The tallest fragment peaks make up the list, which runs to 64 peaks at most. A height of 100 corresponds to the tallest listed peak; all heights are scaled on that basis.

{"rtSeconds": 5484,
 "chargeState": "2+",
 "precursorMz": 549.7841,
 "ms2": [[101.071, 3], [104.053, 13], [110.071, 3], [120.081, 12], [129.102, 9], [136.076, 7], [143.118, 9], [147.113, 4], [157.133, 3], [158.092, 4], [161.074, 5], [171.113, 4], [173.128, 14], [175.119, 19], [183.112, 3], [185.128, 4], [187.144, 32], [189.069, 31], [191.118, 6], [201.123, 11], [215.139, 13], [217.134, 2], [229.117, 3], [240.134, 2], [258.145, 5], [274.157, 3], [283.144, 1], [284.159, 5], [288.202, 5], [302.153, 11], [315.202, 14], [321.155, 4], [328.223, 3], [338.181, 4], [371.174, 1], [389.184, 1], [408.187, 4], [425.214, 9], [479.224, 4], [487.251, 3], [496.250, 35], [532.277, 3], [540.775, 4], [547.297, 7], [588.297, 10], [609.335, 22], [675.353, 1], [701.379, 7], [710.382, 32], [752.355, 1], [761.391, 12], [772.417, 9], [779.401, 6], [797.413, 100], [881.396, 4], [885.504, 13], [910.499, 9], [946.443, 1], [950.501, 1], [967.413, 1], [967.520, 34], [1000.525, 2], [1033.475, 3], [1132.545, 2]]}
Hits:
1. MGISTLASYR [75%]
2. MGISTIASYR [25%]
The I/L forms fit the peaks equally well.
Precursor neutral mass: 1097.554 Da
Fragment annotation (best match): 797.413 = y7; 496.250 = y4; 967.520 = y9; 710.382 = y6; 187.144 = TL-CO internal; 189.069 = b2; 609.335 = y5; 175.119 = y1; 173.128 = IS-CO internal; 104.053 = imm. M; 215.139 = TL internal; 761.391 = b8; 302.153 = b3; 201.123 = IS internal; 143.118 = GI-CO internal; 910.499 = y8; 425.214 = y3; 136.076 = imm. Y; 779.401 = y7-H2O; 161.074 = a2; 258.145 = GIS internal; 171.113 = GI internal; 479.224 = y4-NH3; 408.187 = y3-NH3; 338.181 = y2; 158.092 = y1-NH3; 540.775 = prec-H2O²⁺; 321.155 = y2-NH3; 185.128 = LA internal; 274.157 = a3; 183.112 = IS-H2O internal; 157.133 = LA-CO internal; 240.134 = GIS-H2O internal; 950.501 = y9-NH3; 389.184 = b4; 371.174 = b4-H2O

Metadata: Recorded for this sample: organism: microbial mat metagenome (Epsilon- and Gammaproteobacteria); material: filamentous microbial biofilm; setting: shallow-water marine gas vent, about 3 m depth; extract: total protein, Laemmli buffer and urea, in-gel trypsin digest; method: label-free nanoLC-MS/MS, C18, Q Exactive HF, data-dependent acquisition. Peptides were produced with trypsin as the protease.